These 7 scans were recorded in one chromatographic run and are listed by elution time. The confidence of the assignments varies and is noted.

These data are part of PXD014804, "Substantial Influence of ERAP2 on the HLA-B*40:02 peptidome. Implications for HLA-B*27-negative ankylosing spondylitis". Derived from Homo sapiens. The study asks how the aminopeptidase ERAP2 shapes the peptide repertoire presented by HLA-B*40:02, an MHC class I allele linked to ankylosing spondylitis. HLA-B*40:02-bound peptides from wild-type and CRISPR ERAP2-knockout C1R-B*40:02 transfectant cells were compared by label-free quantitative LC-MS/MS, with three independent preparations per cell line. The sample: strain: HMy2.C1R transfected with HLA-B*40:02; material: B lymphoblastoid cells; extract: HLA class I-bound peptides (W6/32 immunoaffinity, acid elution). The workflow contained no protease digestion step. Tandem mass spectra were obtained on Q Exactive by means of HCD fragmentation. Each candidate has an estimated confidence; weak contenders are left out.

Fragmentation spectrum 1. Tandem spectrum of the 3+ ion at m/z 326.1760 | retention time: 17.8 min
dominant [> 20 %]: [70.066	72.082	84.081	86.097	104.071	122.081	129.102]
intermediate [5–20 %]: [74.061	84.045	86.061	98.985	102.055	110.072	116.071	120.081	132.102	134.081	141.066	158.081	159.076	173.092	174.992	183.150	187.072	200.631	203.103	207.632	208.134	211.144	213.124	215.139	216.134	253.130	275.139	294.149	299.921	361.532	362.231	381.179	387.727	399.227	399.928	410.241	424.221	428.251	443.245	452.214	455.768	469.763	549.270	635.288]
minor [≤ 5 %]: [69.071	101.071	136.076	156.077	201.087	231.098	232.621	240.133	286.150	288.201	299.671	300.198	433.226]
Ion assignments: 294.149 [y2+ +KM(ox)]; 381.179 [y3+ +S]; 452.214 [y4+ +A]; 549.270 [y5+ +P]; 275.139 [y5++]; 187.072 [b2+ +GE]; 428.251 [b4+ +KI]; 410.241 [b4-H2O+]; 159.076 [a2+]; 70.066 [Imm-P]; 84.045 [Imm-E-H2O]; 84.081 [Imm-K-NH3]; 86.097 [Imm-L/I]; 102.055 [Imm-E]
Best match: GEKIPASKM(ox)
ID confidence: very likely, 90%

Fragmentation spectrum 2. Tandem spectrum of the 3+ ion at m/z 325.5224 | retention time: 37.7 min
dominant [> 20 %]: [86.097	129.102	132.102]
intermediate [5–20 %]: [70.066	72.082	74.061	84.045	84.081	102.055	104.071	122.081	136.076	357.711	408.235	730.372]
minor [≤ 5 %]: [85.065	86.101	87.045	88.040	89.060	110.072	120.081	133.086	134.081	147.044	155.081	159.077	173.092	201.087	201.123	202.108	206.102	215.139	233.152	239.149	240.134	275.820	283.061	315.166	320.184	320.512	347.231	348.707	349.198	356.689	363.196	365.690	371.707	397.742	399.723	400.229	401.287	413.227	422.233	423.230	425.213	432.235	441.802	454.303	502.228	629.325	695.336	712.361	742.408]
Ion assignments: 132.102 [y1+ +I]; 233.152 [y2+ +T]; 315.166 [b3+ +KEG]; 629.325 [b6+ +SNL]; 742.408 [b7+ +L]; 371.707 [b7++]; 422.233 [b8++ +T]; 215.139 [y2-H2O+]; 240.134 [b2-H2O+]; 363.196 [b7-NH3++]; 413.227 [b8-H2O++]; 74.061 [Imm-T]; 84.045 [Imm-E-H2O]; 84.081 [Imm-K-NH3]; 86.097 [Imm-L/I]; 102.055 [Imm-E]
Best match: KEGSNLLTI
ID confidence: likely, 75%
Other possibilities: none of these (long shot, 25%)

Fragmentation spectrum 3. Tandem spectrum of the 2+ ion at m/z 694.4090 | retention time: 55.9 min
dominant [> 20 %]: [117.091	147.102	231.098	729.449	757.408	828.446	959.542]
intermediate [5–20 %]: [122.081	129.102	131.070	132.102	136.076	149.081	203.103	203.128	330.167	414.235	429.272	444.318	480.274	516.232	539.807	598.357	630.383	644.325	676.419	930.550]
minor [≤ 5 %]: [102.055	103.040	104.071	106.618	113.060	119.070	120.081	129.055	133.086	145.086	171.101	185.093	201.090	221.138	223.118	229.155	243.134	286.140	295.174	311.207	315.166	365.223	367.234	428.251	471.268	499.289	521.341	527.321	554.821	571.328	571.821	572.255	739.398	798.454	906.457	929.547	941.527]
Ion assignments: none made
Best match: no reliable match

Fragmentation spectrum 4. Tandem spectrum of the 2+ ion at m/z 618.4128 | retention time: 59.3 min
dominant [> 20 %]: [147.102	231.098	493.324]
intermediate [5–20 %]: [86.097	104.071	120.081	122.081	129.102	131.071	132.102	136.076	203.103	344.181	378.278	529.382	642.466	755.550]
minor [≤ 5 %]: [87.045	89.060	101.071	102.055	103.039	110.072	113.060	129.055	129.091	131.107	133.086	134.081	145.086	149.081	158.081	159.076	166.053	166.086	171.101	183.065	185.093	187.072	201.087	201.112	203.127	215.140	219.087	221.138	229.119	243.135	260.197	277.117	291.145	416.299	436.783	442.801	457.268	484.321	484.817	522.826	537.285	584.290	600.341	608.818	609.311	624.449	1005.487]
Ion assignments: none made
Best match: no peptide assigned

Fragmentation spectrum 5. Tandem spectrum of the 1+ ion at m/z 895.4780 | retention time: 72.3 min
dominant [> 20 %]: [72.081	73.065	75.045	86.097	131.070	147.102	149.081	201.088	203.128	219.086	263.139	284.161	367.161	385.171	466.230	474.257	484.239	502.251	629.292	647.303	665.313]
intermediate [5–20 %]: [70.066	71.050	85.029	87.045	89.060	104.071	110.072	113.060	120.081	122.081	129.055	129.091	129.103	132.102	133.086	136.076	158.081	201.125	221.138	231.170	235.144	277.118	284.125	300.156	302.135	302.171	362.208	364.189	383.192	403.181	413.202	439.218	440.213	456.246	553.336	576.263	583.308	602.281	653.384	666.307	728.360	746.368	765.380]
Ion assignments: 132.102 [y1+ +I]; 231.170 [y2+ +V]; 201.088 [b2+ +AE]; 302.135 [b3+ +T]; 403.181 [b4+ +T]; 502.251 [b5+ +V]; 665.313 [b6+ +Y]; 385.171 [b4-H2O+]; 484.239 [b5-H2O+]; 647.303 [b6-H2O+]; 746.368 [b7-H2O+]; 474.257 [a5+]; 284.161 [TTV-H2O internal]; 302.171 [TTV internal]; 362.208 [VYV internal]; 364.189 [TVY internal]; 72.081 [Imm-V]; 86.097 [Imm-L/I]; 136.076 [Imm-Y]
Best match: AETTVYVI
ID confidence: very likely, 90%

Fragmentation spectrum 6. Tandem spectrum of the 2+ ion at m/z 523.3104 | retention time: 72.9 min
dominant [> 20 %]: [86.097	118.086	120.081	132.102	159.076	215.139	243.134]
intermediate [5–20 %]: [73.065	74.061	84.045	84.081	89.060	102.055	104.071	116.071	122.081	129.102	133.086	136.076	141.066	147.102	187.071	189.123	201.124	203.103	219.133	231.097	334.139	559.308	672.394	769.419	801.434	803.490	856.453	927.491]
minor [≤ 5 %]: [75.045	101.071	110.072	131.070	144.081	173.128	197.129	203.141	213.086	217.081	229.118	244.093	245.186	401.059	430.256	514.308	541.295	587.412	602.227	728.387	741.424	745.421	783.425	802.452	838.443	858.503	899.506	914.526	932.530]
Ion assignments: 132.102 [y1+ +I]; 245.186 [y2+ +L]; 587.412 [y5+ +TKL]; 803.490 [y7+ +TD]; 932.530 [y8+ +E]; 243.134 [b2+ +LE]; 801.434 [b7+]; 914.526 [b8+ +L]; 783.425 [b7-H2O+]; 215.139 [a2+]; 514.308 [parent-H2O++]; 74.061 [Imm-T]; 84.045 [Imm-E-H2O]; 84.081 [Imm-K-NH3]; 86.097 [Imm-L/I]; 102.055 [Imm-E]
Best match: LETDTKLLI
ID confidence: very likely, 85%
Other possibilities: TISKELELL (long shot, 5%)
Probable co-eluting peptide: GELERALSAV (2+), giving 118.086 [y1+]; 187.071 [b2+]; 189.123 [y2+]; 745.421 [y7+]; 769.419 [b7+]; 856.453 [b8+]; 858.503 [y8+]; 927.491 [b9+]

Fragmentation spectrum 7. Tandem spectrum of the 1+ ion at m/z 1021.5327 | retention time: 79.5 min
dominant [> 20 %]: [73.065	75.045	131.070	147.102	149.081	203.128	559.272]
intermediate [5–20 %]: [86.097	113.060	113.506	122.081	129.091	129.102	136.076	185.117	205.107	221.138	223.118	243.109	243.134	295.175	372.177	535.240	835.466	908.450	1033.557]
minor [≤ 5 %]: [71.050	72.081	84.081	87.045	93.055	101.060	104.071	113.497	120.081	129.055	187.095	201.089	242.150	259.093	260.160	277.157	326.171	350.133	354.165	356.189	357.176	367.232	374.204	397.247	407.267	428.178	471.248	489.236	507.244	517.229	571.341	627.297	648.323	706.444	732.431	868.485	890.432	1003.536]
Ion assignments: 260.160 [y2+ +QI]; 908.450 [y7+]; 243.134 [b2+ +LE]; 535.240 [b4+ +YE]; 890.432 [b7+ +ARQ]; 242.150 [y2-H2O+]; 517.229 [b4-H2O+]; 507.244 [a4+]; 86.097 [Imm-L/I]; 136.076 [Imm-Y]
Best match: LEYEARQI
ID confidence: very likely, 85%
Other possibilities: LEKNYNAGI (long shot, 5%)